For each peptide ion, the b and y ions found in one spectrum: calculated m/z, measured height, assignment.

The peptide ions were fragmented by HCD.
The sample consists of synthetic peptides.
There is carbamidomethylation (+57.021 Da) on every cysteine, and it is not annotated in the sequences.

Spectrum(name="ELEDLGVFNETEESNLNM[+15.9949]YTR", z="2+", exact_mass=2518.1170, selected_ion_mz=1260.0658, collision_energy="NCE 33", moz=[175.119, 243.134, 276.167, 439.230, 487.203, 586.265, 600.288, 657.309, 700.308, 813.392, 927.435, 1014.467, 1143.510, 1272.552, 1373.600, 1502.643, 1616.686, 1763.754], RelativeIntensity=[91, 100, 66, 68, 68, 45, 26, 70, 64, 32, 43, 83, 43, 29, 56, 69, 75, 81], annotation=["y1", "b2", "y2", "y3", "b4", "y4", "b5", "b6", "y5", "y6", "y7", "y8", "y9", "y10", "y11", "y12", "y13", "y14"])

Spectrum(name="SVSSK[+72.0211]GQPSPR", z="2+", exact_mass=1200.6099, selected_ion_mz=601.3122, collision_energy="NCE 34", moz=[175.119, 187.108, 272.172, 274.140, 292.661, 359.204, 361.172, 421.230, 456.257, 464.746, 508.262, 514.256, 561.288, 584.315, 618.309, 641.337, 746.368, 841.453, 928.485, 1015.517, 1114.585], RelativeIntensity=[3, 30, 11, 8, 1, 5, 1, 8, 86, 4, 3, 1, 1, 12, 1, 85, 1, 26, 33, 100, 1], annotation=["y1", "b2", "y2", "b3", "y5^2", "y3", "b4", "y7^2", "y4", "y8^2", "y9^2", "b10^2", "b5", "y5", "b6", "y6", "b7", "y7", "y8", "y9", "y10"])

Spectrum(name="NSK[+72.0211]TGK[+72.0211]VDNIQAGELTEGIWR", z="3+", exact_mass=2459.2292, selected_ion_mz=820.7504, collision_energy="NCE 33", moz=[175.119, 202.082, 361.198, 380.695, 402.198, 430.230, 474.282, 503.246, 531.304, 544.765, 560.267, 601.307, 660.346, 760.384, 761.394, 801.400, 859.452, 874.478, 965.474, 974.479, 1003.521, 1060.542, 1088.522, 1131.579, 1201.606, 1259.638, 1372.722, 1601.792], RelativeIntensity=[23, 9, 20, 3, 32, 2, 6, 14, 36, 3, 4, 14, 24, 19, 58, 5, 12, 47, 2, 10, 17, 100, 10, 85, 10, 43, 6, 3], annotation=["y1", "b2", "y2", "b6^2", "b3", "b7^2", "y3", "b4", "y4", "b9^2", "b5", "b10^2", "y5", "b6", "y6", "y14^2", "b7", "y7", "b17^2", "b8", "y8", "y9", "b9", "y10", "b10", "y11", "y12", "y14"])

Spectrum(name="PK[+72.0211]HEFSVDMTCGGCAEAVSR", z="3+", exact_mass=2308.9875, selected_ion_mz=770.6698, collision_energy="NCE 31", moz=[175.119, 262.151, 298.176, 356.177, 361.219, 399.693, 425.198, 432.257, 435.235, 449.227, 506.740, 561.299, 564.278, 572.261, 622.784, 632.336, 711.346, 731.310, 759.821, 798.378, 800.332, 849.388, 875.355, 897.446, 906.410, 1012.473, 1143.514, 1244.562, 1404.592, 1461.614, 1512.624, 1518.635], RelativeIntensity=[16, 24, 10, 5, 13, 15, 7, 28, 20, 3, 100, 34, 18, 13, 10, 33, 10, 5, 2, 11, 1, 22, 1, 17, 39, 35, 8, 5, 1, 3, 1, 1], annotation=["y1", "y2", "b2", "b5^2", "y3", "b6^2", "y8^2", "y4", "b3", "b7^2", "b8^2", "y5", "b4", "b9^2", "b10^2", "y6", "b5", "b12^2", "b13^2", "b6", "y15^2", "y8", "b15^2", "b7", "y9", "b8", "b9", "b10", "b11", "b12", "y14", "b13"])

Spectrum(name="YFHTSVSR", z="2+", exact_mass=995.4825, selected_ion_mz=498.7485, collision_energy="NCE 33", moz=[175.119, 262.151, 311.139, 343.683, 361.219, 417.217, 448.198, 448.251, 549.299, 686.358, 833.426], RelativeIntensity=[8, 3, 3, 82, 4, 13, 18, 34, 100, 66, 7], annotation=["y1", "y2", "b2", "y6^2", "y3", "y7^2", "b3", "y4", "y5", "y6", "y7"])

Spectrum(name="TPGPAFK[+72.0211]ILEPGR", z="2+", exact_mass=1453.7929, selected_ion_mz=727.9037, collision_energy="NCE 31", moz=[175.119, 199.108, 232.140, 256.129, 329.193, 353.182, 386.205, 424.219, 458.236, 571.320, 600.343, 628.854, 677.380, 684.404, 771.404, 884.520, 997.572, 1031.588, 1102.625, 1126.614, 1256.700], RelativeIntensity=[72, 49, 3, 14, 100, 6, 36, 11, 52, 80, 30, 2, 65, 56, 5, 70, 9, 51, 13, 10, 42], annotation=["y1", "b2", "y2", "b3", "y3", "b4", "b7^2", "b5", "y4", "y5", "y10^2", "y11^2", "y12^2", "y6", "b7", "y7", "b9", "y8", "y9", "b10", "y11"])

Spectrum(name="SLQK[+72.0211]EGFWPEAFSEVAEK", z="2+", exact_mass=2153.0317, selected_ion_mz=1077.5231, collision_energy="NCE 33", moz=[147.113, 201.123, 329.182, 347.193, 446.261, 529.298, 575.304, 662.336, 809.404, 862.430, 880.441, 1048.510, 1106.536, 1292.616, 1496.706, 1579.743], RelativeIntensity=[13, 14, 26, 15, 8, 12, 4, 16, 6, 10, 10, 7, 100, 22, 14, 5], annotation=["y1", "b2", "b3", "y3", "y4", "b4", "y5", "y6", "y7", "b7", "y8", "b8", "y10", "y11", "y13", "b13"])

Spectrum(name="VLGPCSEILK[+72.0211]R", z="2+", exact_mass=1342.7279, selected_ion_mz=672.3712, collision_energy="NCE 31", moz=[175.119, 213.160, 270.181, 375.235, 409.243, 488.319, 537.784, 566.295, 601.403, 622.837, 730.446, 817.478, 969.507, 977.508, 1131.583], RelativeIntensity=[31, 45, 15, 30, 17, 30, 2, 100, 30, 6, 28, 79, 1, 1, 23], annotation=["y1", "b2", "b3", "y2", "y6^2", "y3", "y8^2", "y9^2", "y4", "y10^2", "y5", "y6", "b9", "y7", "y9"])

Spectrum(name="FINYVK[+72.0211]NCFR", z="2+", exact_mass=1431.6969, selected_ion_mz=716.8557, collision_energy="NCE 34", moz=[175.119, 261.160, 322.187, 375.203, 538.266, 637.334], RelativeIntensity=[52, 87, 21, 100, 15, 2], annotation=["y1", "b2", "y2", "b3", "b4", "b5"])

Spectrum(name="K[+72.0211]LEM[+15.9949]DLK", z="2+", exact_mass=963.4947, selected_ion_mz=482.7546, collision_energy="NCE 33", moz=[147.113, 260.197, 295.646, 314.207, 375.224, 382.697, 443.250, 522.259, 590.285, 651.302, 705.312, 764.386, 818.396], RelativeIntensity=[50, 84, 2, 36, 17, 2, 26, 21, 8, 100, 22, 68, 1], annotation=["y1", "y2", "b4^2", "b2", "y3", "y6^2", "b3", "y4", "b4", "y5", "b5", "y6", "b6"])

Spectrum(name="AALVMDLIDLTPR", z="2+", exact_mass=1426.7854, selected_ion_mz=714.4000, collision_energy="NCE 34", moz=[143.081, 175.119, 256.166, 272.172, 355.234, 373.219, 486.303, 601.330, 714.414, 827.499, 942.525, 1073.566, 1172.634, 1285.718], RelativeIntensity=[13, 22, 67, 17, 9, 11, 29, 25, 100, 33, 47, 95, 30, 6], annotation=["b2", "y1", "b3", "y2", "b4", "y3", "y4", "y5", "y6", "y7", "y8", "y9", "y10", "y11"])

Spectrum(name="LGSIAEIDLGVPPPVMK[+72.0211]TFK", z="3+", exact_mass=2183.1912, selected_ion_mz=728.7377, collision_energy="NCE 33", moz=[147.113, 171.113, 258.145, 294.181, 298.176, 395.229, 461.757, 510.283, 558.810, 571.309, 595.345, 726.385, 799.420, 825.454, 912.504, 922.507, 969.525, 1019.550, 1019.559, 1116.612], RelativeIntensity=[20, 7, 32, 8, 3, 4, 25, 100, 79, 8, 7, 21, 17, 9, 9, 74, 10, 49, 49, 62], annotation=["y1", "b2", "b3", "y2", "y4^2", "y3", "y7^2", "y8^2", "y9^2", "b6", "y4", "y5", "b8", "y6", "b9", "y7", "b10", "b19^2", "y8", "y9"])

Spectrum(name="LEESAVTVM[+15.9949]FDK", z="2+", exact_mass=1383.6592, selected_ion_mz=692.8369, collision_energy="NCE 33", moz=[147.113, 243.134, 262.140, 372.177, 409.208, 459.209, 530.246, 556.244, 655.312, 756.360, 855.428, 926.465, 976.466, 1013.497, 1142.540, 1271.582], RelativeIntensity=[14, 100, 11, 19, 26, 3, 3, 44, 26, 69, 46, 23, 2, 40, 41, 8], annotation=["y1", "b2", "y2", "b3", "y3", "b4", "b5", "y4", "y5", "y6", "y7", "y8", "b9", "y9", "y10", "y11"])

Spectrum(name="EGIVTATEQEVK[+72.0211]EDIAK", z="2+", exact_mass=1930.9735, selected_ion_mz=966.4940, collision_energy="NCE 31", moz=[147.113, 187.071, 218.150, 300.155, 331.234, 399.224, 446.261, 500.271, 566.298, 571.309, 575.304, 630.820, 672.356, 679.346, 681.343, 716.862, 767.386, 775.420, 801.381, 801.399, 873.462, 874.488, 893.441, 929.457, 1003.531, 1058.500, 1131.589, 1157.568, 1260.632, 1361.679, 1432.717, 1533.764, 1632.833, 1785.875], RelativeIntensity=[16, 56, 22, 100, 9, 16, 19, 9, 1, 7, 25, 1, 3, 1, 1, 1, 2, 37, 5, 5, 1, 21, 1, 1, 19, 2, 19, 2, 25, 34, 33, 36, 7, 1], annotation=["y1", "b2", "y2", "b3", "y3", "b4", "y4", "b5", "y9^2", "b6", "y5", "y10^2", "b7", "b12^2", "y11^2", "y12^2", "y13^2", "y6", "b14^2", "b8", "y15^2", "y7", "b16^2", "b9", "y8", "b10", "y9", "b11", "y10", "y11", "y12", "y13", "y14", "b16"])